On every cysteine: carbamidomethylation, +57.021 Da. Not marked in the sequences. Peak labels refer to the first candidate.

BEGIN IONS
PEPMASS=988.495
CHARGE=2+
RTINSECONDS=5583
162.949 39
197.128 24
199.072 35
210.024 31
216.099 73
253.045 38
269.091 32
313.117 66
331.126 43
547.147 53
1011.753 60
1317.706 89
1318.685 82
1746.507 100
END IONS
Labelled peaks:
199.072: b2-NH3
216.099: b2
313.117: b3-H2O
331.126: b3
1317.706: y12
Best match: NTDNTLGTEITLEDQLAK
Posterior probability: 60%
Neutral mass: 1974.975 Da

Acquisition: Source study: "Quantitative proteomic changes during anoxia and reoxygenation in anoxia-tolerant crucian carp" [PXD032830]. Sample conditions: organism: Carassius carassius. The peptides result from digestion with trypsin. Source instrument: Q Exactive.